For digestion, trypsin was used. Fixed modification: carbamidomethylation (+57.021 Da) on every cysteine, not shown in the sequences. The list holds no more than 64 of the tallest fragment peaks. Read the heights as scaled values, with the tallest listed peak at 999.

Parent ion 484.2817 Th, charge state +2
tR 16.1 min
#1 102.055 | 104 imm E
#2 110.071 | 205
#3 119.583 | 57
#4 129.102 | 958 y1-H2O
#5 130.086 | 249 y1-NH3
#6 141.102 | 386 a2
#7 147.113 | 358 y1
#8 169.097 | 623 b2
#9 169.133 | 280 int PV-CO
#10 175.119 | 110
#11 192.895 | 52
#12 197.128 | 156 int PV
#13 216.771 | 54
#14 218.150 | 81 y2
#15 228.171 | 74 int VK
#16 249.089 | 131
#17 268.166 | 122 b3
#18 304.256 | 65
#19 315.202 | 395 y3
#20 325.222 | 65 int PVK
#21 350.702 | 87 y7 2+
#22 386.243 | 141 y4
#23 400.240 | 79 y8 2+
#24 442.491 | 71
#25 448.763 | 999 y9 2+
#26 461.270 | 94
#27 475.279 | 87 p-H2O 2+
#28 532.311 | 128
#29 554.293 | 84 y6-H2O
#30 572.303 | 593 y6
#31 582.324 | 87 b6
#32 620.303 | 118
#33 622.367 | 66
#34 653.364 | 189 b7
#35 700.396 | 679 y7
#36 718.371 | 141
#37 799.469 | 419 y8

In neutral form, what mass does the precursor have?
966.549 Da, obtained as 2 × (m/z − 1.00728).

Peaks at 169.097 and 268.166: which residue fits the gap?
Peak-to-peak difference 99.069; matches valine (V), residue mass 99.068.

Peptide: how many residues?
Its length is 10 residues.

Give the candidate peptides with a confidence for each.
APVKGEAPAK
Confidence: secure